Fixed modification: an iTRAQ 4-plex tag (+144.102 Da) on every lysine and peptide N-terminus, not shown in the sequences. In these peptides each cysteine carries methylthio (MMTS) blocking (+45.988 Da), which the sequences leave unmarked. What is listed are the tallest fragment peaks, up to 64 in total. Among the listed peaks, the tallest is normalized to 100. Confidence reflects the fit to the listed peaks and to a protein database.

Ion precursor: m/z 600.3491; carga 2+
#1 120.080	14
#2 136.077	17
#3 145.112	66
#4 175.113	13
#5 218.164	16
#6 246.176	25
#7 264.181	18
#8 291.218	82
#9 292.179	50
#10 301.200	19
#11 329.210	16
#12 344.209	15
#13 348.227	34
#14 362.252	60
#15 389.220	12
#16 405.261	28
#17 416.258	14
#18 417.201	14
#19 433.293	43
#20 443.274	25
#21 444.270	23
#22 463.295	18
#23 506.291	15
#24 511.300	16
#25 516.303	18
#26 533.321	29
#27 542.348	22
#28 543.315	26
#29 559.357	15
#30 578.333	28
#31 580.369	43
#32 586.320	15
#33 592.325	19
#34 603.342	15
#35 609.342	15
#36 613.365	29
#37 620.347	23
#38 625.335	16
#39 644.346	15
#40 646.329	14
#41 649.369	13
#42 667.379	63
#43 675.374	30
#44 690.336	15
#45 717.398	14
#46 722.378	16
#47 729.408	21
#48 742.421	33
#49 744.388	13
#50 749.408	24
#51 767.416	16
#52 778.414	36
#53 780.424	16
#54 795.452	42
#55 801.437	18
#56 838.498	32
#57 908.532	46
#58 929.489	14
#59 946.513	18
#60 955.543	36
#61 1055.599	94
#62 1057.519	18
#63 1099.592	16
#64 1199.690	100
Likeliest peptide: FLQSFAAK (very strong)
Formula: C52[13C]6H90N12[15N]2O13
Monoisotopic mass: 1198.6954 Da
Precursor error: -9.8 ppm
Share of listed intensity explained: 39%
Cleavages seen: 7 of 7
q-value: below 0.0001
Matched peaks: 120.080 = imm F; 264.181 = a1; 291.218 = y1; 292.179 = b1; 362.252 = y2; 389.220 = y6-H2O^2; 405.261 = b2; 416.258 = y3-NH3; 433.293 = y3; 516.303 = b3-NH3; 533.321 = b3; 580.369 = y4; 620.347 = b4; 649.369 = y5-H2O; 667.379 = y5; 749.408 = b5-H2O; 767.416 = b5; 778.414 = y6-NH3; 795.452 = y6; 908.532 = y7

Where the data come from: The sample under study is from Acidithiobacillus ferrooxidans ATCC 53993. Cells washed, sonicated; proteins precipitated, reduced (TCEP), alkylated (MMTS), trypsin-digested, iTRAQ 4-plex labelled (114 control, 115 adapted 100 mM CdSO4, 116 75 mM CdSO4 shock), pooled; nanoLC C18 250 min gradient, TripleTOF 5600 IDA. Sample details: strain: ATCC 53993; material: cells; itraq mix: control (114), adapted to 100 mM CdSO4 (115), 60 min shock in 75 mM CdSO4 (116). Enzymatic digestion was performed using trypsin. Mass spectrometer: TripleTOF 5600.